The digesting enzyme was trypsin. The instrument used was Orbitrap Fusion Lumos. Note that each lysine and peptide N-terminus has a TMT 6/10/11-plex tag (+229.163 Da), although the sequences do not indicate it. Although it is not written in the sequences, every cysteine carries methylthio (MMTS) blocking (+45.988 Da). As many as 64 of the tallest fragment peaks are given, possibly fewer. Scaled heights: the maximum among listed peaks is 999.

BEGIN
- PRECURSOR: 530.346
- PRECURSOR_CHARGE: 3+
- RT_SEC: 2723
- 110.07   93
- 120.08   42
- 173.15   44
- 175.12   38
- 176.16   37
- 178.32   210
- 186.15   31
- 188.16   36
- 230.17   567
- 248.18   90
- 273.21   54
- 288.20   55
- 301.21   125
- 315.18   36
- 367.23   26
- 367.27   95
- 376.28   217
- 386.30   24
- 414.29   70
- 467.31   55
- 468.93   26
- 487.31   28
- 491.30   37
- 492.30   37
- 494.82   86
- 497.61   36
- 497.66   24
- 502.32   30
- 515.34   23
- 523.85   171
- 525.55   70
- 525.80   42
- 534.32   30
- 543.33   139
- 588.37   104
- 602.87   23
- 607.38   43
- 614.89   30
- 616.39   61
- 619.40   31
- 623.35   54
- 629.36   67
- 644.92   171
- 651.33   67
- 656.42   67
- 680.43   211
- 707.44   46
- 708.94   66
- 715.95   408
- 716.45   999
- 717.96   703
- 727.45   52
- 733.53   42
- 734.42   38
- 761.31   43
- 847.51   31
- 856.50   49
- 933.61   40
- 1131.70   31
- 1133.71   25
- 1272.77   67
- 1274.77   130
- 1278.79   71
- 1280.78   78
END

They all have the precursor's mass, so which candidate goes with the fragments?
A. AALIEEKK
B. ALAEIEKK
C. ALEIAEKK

Answer: C
b and y ion matches: 8 for A, 10 for B and 15 for C.

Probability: 99%
Ions assigned: 376.28 = y1, 733.53 = y2, 367.27 = y2++, 933.61 = y4, 467.31 = y4++, 523.85 = y5++, 588.37 = y6++, 644.92 = y7++, 301.21 = b1, 414.29 = b2, 543.33 = b3, 656.42 = b4, 727.45 = b5, 856.50 = b6, 607.38 = b7++, 273.21 = a1, 386.30 = a2, 515.34 = a3, 230.17 = cleaved tag